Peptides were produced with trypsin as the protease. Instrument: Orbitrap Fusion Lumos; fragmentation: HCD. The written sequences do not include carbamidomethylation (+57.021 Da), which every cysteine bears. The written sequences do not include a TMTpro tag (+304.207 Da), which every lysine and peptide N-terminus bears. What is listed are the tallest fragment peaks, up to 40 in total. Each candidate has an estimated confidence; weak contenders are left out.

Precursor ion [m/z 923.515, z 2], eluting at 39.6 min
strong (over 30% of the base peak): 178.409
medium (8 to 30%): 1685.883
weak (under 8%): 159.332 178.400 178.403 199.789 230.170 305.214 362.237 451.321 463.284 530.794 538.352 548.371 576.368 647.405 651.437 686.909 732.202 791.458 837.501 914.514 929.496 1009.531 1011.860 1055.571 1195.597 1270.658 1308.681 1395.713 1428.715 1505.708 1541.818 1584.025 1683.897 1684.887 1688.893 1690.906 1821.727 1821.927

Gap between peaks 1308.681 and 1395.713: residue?
With a residue mass of 87.032, serine (S) matches the gap of 87.032.

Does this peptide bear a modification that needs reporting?
No, none.

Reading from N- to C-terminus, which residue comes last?
Lysine, K.

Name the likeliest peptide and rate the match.
GTLSQMSGELSK 0.99

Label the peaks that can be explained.
ion	m/z
intact tag	305.214
b1+	362.237
y1+	451.321
b2+	463.284
y2+	538.352
a3+	548.371
b3+	576.368
y3+	651.437
b5+	791.458
y5+	837.501
p-H2O++	914.514
b7+	1009.531
y7+	1055.571
b9+	1195.597
y9+	1270.658
b10+	1308.681
b11+	1395.713

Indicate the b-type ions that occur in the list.
b1, b2, b3, b5, b7, b9, b10 and b11.